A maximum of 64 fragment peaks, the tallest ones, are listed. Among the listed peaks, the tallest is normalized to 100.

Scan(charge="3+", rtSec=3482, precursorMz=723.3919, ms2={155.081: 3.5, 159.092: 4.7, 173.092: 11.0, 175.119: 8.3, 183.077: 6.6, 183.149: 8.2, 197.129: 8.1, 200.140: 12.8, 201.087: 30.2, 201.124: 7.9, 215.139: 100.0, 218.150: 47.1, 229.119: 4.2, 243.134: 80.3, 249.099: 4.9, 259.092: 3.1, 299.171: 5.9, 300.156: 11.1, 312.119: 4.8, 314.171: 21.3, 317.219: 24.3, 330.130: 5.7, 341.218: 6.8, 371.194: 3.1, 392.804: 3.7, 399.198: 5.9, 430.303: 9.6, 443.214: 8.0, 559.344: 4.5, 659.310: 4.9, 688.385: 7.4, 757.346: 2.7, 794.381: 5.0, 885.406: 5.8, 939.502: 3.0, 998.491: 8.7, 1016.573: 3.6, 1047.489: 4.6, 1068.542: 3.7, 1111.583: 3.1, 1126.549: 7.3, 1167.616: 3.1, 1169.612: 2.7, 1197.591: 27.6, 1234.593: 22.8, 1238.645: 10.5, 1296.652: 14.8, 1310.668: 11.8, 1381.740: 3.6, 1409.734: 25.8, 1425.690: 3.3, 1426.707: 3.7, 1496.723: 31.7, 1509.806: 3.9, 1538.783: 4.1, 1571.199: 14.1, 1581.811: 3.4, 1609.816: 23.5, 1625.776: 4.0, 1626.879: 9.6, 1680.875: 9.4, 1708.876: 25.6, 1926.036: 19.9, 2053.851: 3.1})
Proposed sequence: LEAEVAQLQNRLDEEIVAK, 99%
Chemical formula: C93H158N26O33
Theoretical neutral mass: 2167.1485 Da
Mass error: +2.5 ppm
Backbone bonds with an ion: 9 of 18
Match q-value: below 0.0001
Neutral mass: 2167.154 Da
Peak annotations:
ion	m/z
y(2)	218.15
y(3)	317.22
y(4)	430.30
y(5)	559.34
y(6)	688.39
y(14)	1626.88
y(17)	1926.04
b(2)	243.13
b(3)	314.17
b(4)	443.21
b(14)	1609.82
y(2)-H2O	200.14
y(2)-NH3	201.12
y(10)-NH3	1169.61
a(2)	215.14
internal-EA-CO	173.09
internal-EA-H2O	183.08
internal-EA	201.09
internal-EV	229.12
internal-EE	259.09
internal-VAQ	299.17
internal-AEV	300.16
internal-EAE-H2O	312.12
internal-EAE	330.13
internal-AEVA	371.19

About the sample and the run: Organism: Schistosoma mansoni. Sample conditions: material: esophageal fragment; time: adult, 45 days after mouse infection. Enzyme: trypsin.